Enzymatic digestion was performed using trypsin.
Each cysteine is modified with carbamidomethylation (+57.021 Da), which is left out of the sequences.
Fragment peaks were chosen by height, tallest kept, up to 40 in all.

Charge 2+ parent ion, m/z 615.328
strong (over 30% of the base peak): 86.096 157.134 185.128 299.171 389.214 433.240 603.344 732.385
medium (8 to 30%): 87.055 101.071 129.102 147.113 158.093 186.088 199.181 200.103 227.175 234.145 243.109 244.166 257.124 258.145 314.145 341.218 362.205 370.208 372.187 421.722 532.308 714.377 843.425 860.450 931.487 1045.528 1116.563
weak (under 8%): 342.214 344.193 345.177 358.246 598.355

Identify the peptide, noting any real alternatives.
IANAQEAVAQSK
Est. probability: 99%
Other contenders: nothing close

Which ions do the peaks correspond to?
L/I immonium (86.096), N immonium (87.055), Q immonium (101.071), y1-H2O+ (129.102), y1+ (147.113), a2+ (157.134), int. AN-CO (158.093), b2+ (185.128), int. AN (186.088), int. AQ (200.103), y2+ (234.145), int. ANA (257.124), b3+ (299.171), int. NAQ (314.145), a4+ (342.214), y3-H2O+ (344.193), y3-NH3+ (345.177), y3+ (362.205), b4+ (370.208), y8-H2O++ (421.722), y4+ (433.240), y5+ (532.308), y6+ (603.344), y7-H2O+ (714.377), y7+ (732.385), y8-NH3+ (843.425), y8+ (860.450), y9+ (931.487), y10+ (1045.528), y11+ (1116.563)

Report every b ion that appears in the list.
b2, b3 and b4.

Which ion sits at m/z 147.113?
m/z 147.113 corresponds to y1+, i.e. the last residue (K), charge 1+.